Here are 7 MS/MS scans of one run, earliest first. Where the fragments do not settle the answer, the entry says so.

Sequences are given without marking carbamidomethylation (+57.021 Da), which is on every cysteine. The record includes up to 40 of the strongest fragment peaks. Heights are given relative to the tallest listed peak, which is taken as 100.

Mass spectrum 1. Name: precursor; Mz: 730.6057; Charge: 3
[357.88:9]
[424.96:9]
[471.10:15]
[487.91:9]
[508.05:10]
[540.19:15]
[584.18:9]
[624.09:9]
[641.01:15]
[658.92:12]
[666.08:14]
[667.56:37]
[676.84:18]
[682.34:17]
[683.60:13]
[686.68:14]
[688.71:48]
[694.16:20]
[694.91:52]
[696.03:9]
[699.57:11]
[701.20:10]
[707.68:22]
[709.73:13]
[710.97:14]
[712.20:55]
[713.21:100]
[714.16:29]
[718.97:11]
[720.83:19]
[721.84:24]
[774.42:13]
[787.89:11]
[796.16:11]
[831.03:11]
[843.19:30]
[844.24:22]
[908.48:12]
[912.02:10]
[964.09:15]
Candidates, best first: no confident match

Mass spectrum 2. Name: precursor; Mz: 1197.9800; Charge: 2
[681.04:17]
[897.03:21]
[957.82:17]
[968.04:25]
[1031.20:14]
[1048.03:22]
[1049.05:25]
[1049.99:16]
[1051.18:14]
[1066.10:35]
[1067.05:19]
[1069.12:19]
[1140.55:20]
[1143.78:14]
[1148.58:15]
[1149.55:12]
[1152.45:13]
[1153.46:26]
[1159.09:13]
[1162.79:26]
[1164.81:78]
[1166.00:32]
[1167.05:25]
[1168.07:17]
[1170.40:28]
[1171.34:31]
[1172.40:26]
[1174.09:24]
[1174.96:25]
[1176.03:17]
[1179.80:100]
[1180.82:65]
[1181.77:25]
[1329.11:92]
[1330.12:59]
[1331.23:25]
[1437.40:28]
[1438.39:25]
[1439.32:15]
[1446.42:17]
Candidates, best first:
1) N(deam)GGLTTEDNYPYTATDGSCDDK: 75%
2) NGGLTTEDN(deam)YPYTATDGSCDDK: 5%
The site of the modification is ambiguous.
Annotation, assuming the first:
[681.04:17] [y6]
[897.03:21] [y8]
[957.82:17] [unassigned]
[968.04:25] [y9]
[1031.20:14] [unassigned]
[1048.03:22] [b10-H2O]
[1049.05:25] [b10-NH3]
[1049.99:16] [b10-NH3 isotope]
[1051.18:14] [unassigned]
[1066.10:35] [b10]
[1067.05:19] [b10 isotope]
[1069.12:19] [y10]
[1140.55:20] [unassigned]
[1143.78:14] [unassigned]
[1148.58:15] [unassigned]
[1149.55:12] [unassigned]
[1152.45:13] [unassigned]
[1153.46:26] [unassigned]
[1159.09:13] [unassigned]
[1162.79:26] [unassigned]
[1164.81:78] [unassigned]
[1166.00:32] [unassigned]
[1167.05:25] [unassigned]
[1168.07:17] [unassigned]
[1170.40:28] [unassigned]
[1171.34:31] [unassigned]
[1172.40:26] [unassigned]
[1174.09:24] [unassigned]
[1174.96:25] [unassigned]
[1176.03:17] [unassigned]
[1179.80:100] [unassigned]
[1180.82:65] [unassigned]
[1181.77:25] [unassigned]
[1329.11:92] [y12]
[1330.12:59] [y12 isotope]
[1331.23:25] [unassigned]
[1437.40:28] [unassigned]
[1438.39:25] [unassigned]
[1439.32:15] [unassigned]
[1446.42:17] [unassigned]

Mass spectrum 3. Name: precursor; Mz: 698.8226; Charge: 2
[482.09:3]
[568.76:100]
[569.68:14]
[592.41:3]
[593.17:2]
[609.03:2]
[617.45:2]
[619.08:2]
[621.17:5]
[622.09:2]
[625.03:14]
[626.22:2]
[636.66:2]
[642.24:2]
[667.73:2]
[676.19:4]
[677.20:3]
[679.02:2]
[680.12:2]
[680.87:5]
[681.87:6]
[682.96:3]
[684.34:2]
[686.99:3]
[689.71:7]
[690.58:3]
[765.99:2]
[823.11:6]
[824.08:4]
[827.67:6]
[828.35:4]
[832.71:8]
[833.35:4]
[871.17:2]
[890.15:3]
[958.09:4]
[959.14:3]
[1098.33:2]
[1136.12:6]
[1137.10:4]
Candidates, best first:
1) FLPSEFGN(deam)DVDR: 40%
Annotation:
[482.09:3] [unassigned]
[568.76:100] [y10 2+]
[569.68:14] [unassigned]
[592.41:3] [unassigned]
[593.17:2] [unassigned]
[609.03:2] [unassigned]
[617.45:2] [unassigned]
[619.08:2] [y5]
[621.17:5] [unassigned]
[622.09:2] [unassigned]
[625.03:14] [y11 2+]
[626.22:2] [unassigned]
[636.66:2] [unassigned]
[642.24:2] [unassigned]
[667.73:2] [unassigned]
[676.19:4] [y6]
[677.20:3] [unassigned]
[679.02:2] [unassigned]
[680.12:2] [unassigned]
[680.87:5] [unassigned]
[681.87:6] [unassigned]
[682.96:3] [unassigned]
[684.34:2] [unassigned]
[686.99:3] [unassigned]
[689.71:7] [parent-H2O 2+]
[690.58:3] [unassigned]
[765.99:2] [unassigned]
[823.11:6] [y7]
[824.08:4] [y7 isotope]
[827.67:6] [unassigned]
[828.35:4] [unassigned]
[832.71:8] [unassigned]
[833.35:4] [unassigned]
[871.17:2] [unassigned]
[890.15:3] [unassigned]
[958.09:4] [unassigned]
[959.14:3] [unassigned]
[1098.33:2] [unassigned]
[1136.12:6] [unassigned]
[1137.10:4] [unassigned]

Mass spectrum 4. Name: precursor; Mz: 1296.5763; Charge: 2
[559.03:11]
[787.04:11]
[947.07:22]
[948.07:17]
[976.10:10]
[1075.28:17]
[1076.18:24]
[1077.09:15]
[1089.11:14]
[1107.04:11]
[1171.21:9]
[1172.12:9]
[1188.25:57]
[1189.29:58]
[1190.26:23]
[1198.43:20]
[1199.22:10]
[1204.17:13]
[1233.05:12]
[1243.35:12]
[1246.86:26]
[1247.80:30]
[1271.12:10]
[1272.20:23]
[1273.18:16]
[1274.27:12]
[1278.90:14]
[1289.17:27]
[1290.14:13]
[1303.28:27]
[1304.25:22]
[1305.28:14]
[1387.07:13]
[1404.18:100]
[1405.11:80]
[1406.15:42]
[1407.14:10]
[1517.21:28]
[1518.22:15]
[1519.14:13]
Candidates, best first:
1) VPGYGLCTNIIN(deam)GGVECGGNGPDDR: 65%
2) VPGYGLCTNIINGGVECGGN(deam)GPDDR: 20%
The site of the modification is ambiguous.
Annotation, assuming the first:
[559.03:11] [y5 or a6]
[787.04:11] [y8]
[947.07:22] [y9]
[948.07:17] [unassigned]
[976.10:10] [unassigned]
[1075.28:17] [b10]
[1076.18:24] [y10]
[1077.09:15] [y10 isotope]
[1089.11:14] [unassigned]
[1107.04:11] [unassigned]
[1171.21:9] [b11-NH3]
[1172.12:9] [unassigned]
[1188.25:57] [b11]
[1189.29:58] [y23-H2O 2+]
[1190.26:23] [unassigned]
[1198.43:20] [y23 2+]
[1199.22:10] [unassigned]
[1204.17:13] [unassigned]
[1233.05:12] [unassigned]
[1243.35:12] [unassigned]
[1246.86:26] [y24 2+]
[1247.80:30] [unassigned]
[1271.12:10] [y13-H2O]
[1272.20:23] [y13-NH3]
[1273.18:16] [y13-NH3 isotope]
[1274.27:12] [unassigned]
[1278.90:14] [unassigned]
[1289.17:27] [y13]
[1290.14:13] [y13 isotope]
[1303.28:27] [b12]
[1304.25:22] [b12 isotope]
[1305.28:14] [unassigned]
[1387.07:13] [unassigned]
[1404.18:100] [y14]
[1405.11:80] [y14 isotope]
[1406.15:42] [unassigned]
[1407.14:10] [unassigned]
[1517.21:28] [y15]
[1518.22:15] [y15 isotope]
[1519.14:13] [unassigned]

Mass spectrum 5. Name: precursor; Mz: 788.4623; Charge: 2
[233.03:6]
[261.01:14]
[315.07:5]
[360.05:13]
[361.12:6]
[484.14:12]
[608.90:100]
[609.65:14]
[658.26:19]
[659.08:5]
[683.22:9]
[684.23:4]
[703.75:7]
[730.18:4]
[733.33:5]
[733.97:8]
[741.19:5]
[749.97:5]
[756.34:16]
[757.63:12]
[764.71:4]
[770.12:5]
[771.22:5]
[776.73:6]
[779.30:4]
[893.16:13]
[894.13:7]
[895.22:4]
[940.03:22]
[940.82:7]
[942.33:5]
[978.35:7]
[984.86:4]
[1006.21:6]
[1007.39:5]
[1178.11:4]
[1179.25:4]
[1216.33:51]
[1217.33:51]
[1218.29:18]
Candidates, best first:
1) FLVPIIYVQDAVAK: 50%
Annotation:
[233.03:6] [a2]
[261.01:14] [b2]
[315.07:5] [unassigned]
[360.05:13] [b3]
[361.12:6] [unassigned]
[484.14:12] [unassigned]
[608.90:100] [y11 2+]
[609.65:14] [unassigned]
[658.26:19] [y12 2+]
[659.08:5] [unassigned]
[683.22:9] [b6]
[684.23:4] [b6 isotope]
[703.75:7] [unassigned]
[730.18:4] [y7]
[733.33:5] [unassigned]
[733.97:8] [unassigned]
[741.19:5] [unassigned]
[749.97:5] [unassigned]
[756.34:16] [unassigned]
[757.63:12] [unassigned]
[764.71:4] [unassigned]
[770.12:5] [unassigned]
[771.22:5] [unassigned]
[776.73:6] [unassigned]
[779.30:4] [parent-H2O 2+]
[893.16:13] [y8]
[894.13:7] [y8 isotope]
[895.22:4] [unassigned]
[940.03:22] [unassigned]
[940.82:7] [unassigned]
[942.33:5] [unassigned]
[978.35:7] [unassigned]
[984.86:4] [unassigned]
[1006.21:6] [y9]
[1007.39:5] [unassigned]
[1178.11:4] [unassigned]
[1179.25:4] [unassigned]
[1216.33:51] [y11]
[1217.33:51] [unassigned]
[1218.29:18] [unassigned]

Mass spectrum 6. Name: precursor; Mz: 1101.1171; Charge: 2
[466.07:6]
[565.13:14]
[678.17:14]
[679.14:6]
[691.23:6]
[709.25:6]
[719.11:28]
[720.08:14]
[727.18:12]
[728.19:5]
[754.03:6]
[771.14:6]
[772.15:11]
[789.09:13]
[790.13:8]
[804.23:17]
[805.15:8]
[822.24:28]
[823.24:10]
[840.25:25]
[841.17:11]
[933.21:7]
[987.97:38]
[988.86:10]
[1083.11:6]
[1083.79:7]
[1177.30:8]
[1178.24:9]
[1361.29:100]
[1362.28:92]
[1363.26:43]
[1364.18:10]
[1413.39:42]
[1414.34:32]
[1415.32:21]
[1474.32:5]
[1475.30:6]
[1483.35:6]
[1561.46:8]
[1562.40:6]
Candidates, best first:
1) VALVLSGSLPSPFTISQTDLR: 75%
Annotation:
[466.07:6] [unassigned]
[565.13:14] [b6-H2O]
[678.17:14] [unassigned]
[679.14:6] [unassigned]
[691.23:6] [unassigned]
[709.25:6] [b8-H2O]
[719.11:28] [y6]
[720.08:14] [y6 isotope]
[727.18:12] [b8]
[728.19:5] [b8 isotope]
[754.03:6] [unassigned]
[771.14:6] [unassigned]
[772.15:11] [y14-H2O 2+]
[789.09:13] [unassigned]
[790.13:8] [unassigned]
[804.23:17] [unassigned]
[805.15:8] [unassigned]
[822.24:28] [b9-H2O]
[823.24:10] [b9-H2O isotope]
[840.25:25] [b9]
[841.17:11] [b9 isotope]
[933.21:7] [y8]
[987.97:38] [unassigned]
[988.86:10] [unassigned]
[1083.11:6] [unassigned]
[1083.79:7] [unassigned]
[1177.30:8] [y10]
[1178.24:9] [unassigned]
[1361.29:100] [y12]
[1362.28:92] [y12 isotope]
[1363.26:43] [unassigned]
[1364.18:10] [unassigned]
[1413.39:42] [unassigned]
[1414.34:32] [unassigned]
[1415.32:21] [unassigned]
[1474.32:5] [unassigned]
[1475.30:6] [unassigned]
[1483.35:6] [unassigned]
[1561.46:8] [y14]
[1562.40:6] [y14 isotope]

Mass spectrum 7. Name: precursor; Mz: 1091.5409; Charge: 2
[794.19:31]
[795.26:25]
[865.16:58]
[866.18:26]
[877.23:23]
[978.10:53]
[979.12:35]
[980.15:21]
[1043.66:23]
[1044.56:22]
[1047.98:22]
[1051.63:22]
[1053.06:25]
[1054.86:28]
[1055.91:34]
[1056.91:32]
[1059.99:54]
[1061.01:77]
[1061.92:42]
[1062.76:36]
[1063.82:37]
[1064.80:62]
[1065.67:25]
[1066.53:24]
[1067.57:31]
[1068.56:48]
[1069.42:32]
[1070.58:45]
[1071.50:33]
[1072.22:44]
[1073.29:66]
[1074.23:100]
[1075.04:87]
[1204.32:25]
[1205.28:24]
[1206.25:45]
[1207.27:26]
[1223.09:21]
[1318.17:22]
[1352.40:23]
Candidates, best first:
1) PSWDVEYVEVIAFTDNAVK: 55%
Annotation:
[794.19:31] [y7]
[795.26:25] [unassigned]
[865.16:58] [y8]
[866.18:26] [y8 isotope]
[877.23:23] [b7]
[978.10:53] [y9]
[979.12:35] [y9 isotope]
[980.15:21] [unassigned]
[1043.66:23] [unassigned]
[1044.56:22] [unassigned]
[1047.98:22] [unassigned]
[1051.63:22] [unassigned]
[1053.06:25] [unassigned]
[1054.86:28] [unassigned]
[1055.91:34] [unassigned]
[1056.91:32] [unassigned]
[1059.99:54] [unassigned]
[1061.01:77] [unassigned]
[1061.92:42] [unassigned]
[1062.76:36] [unassigned]
[1063.82:37] [unassigned]
[1064.80:62] [unassigned]
[1065.67:25] [unassigned]
[1066.53:24] [unassigned]
[1067.57:31] [unassigned]
[1068.56:48] [unassigned]
[1069.42:32] [unassigned]
[1070.58:45] [unassigned]
[1071.50:33] [unassigned]
[1072.22:44] [unassigned]
[1073.29:66] [unassigned]
[1074.23:100] [unassigned]
[1075.04:87] [unassigned]
[1204.32:25] [b10]
[1205.28:24] [unassigned]
[1206.25:45] [y11]
[1207.27:26] [y11 isotope]
[1223.09:21] [unassigned]
[1318.17:22] [unassigned]
[1352.40:23] [unassigned]

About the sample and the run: The proteins had been digested by trypsin. The spectra were recorded with CID fragmentation. Low-resolution MS/MS; allow 0.5 m/z on fragment masses.